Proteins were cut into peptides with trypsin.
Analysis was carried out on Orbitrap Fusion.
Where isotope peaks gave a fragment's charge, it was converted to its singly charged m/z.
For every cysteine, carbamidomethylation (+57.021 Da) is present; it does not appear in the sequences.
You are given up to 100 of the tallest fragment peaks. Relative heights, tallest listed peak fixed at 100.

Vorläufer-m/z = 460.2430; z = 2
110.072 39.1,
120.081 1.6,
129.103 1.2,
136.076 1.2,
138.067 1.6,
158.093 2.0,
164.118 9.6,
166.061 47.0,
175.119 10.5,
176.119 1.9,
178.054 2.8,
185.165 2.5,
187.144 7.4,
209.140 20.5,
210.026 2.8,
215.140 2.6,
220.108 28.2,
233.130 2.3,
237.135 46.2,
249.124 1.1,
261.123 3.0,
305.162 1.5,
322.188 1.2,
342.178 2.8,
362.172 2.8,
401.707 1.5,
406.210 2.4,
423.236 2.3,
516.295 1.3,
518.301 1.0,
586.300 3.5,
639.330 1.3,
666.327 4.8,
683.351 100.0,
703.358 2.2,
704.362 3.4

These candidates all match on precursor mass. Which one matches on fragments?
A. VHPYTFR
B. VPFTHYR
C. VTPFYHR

Answer A: VHPYTFR.

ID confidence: 0.99
Assignments:
  110.072 H immonium
  120.081 F immonium
  136.076 Y immonium
  158.093 y1-NH3
  175.119 y1
  209.140 a2
  233.130 int PY-CO
  237.135 b2
  249.124 int TF
  261.123 int PY
  305.162 y2-NH3
  322.188 y2
  342.178 y5++
  362.172 int PYT
  401.707 y6-H2O++
  406.210 y3-NH3
  423.236 y3
  586.300 y4
  666.327 y5-NH3
  683.351 y5